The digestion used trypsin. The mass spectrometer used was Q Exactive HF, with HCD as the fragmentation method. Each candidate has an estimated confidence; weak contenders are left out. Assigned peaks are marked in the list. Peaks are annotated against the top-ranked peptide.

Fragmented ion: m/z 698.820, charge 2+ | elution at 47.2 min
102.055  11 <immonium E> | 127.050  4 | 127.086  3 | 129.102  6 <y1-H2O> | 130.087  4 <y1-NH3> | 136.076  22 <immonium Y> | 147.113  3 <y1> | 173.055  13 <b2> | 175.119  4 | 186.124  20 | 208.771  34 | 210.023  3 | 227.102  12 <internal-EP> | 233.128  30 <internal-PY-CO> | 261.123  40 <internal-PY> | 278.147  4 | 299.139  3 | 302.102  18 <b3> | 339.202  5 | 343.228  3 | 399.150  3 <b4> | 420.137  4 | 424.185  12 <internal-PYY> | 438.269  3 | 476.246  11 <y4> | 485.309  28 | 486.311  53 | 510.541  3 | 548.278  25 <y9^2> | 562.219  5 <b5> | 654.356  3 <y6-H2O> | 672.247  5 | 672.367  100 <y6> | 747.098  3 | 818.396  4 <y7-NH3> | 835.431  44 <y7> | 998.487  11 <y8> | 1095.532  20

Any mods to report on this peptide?
No, there is none to report.

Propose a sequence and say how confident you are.
#1 GDEPYYPVNNTK [99%]

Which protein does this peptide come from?
UDP-galactopyranose mutase (BSQ49_00365, A0A3Q8CJE6, Liquorilactobacillus hordei), residues 310 to 321.